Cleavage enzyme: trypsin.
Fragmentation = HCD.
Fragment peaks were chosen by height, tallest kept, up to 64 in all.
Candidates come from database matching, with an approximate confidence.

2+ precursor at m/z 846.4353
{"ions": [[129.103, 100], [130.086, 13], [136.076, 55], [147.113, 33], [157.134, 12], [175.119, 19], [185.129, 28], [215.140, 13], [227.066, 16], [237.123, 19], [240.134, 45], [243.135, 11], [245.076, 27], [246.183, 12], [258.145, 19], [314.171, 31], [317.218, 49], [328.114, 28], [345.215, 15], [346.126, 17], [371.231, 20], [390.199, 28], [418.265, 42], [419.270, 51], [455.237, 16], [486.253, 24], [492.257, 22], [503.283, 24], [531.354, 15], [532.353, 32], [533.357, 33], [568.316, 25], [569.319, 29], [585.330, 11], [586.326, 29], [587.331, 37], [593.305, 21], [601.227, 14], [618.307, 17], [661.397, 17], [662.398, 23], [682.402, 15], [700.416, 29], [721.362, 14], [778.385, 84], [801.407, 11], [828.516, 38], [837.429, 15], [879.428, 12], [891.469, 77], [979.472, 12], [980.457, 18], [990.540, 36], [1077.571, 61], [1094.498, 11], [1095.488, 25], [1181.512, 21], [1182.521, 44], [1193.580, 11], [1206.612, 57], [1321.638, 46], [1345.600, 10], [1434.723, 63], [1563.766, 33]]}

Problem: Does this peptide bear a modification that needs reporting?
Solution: No modifications to list.

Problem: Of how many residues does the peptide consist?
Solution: A total of 15 residues.

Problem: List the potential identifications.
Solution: KELDESVLGQTGPYR
How sure: almost certain
Lower-ranked matches: none in contention

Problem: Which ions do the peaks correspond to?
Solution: 136.076: immonium Y; 175.119: y1+; 240.134: b2-H2O+; 258.145: b2+; 371.231: b3+; 486.253: b4+; 492.257: y4+; 593.305: y5+; 721.362: y6+; 778.385: y7+; 801.407: b7+; 837.429: prec-H2O++; 891.469: y8+; 990.540: y9+; 1077.571: y10+; 1206.612: y11+; 1321.638: y12+; 1434.723: y13+; 1563.766: y14+

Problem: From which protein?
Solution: Mitochondrial import inner membrane translocase subunit TIM44 (Timm44, O35857), residues 188 to 202.

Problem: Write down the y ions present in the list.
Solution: y1, y4, y5, y6, y7, y8, y9, y10, y11, y12, y13 and y14.

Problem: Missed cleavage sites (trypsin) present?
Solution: The chain stayed uncut after K1, which makes 1.

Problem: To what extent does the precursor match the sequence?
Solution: The calculated m/z equals 846.4336; accordingly, the error equals +2.0 ppm.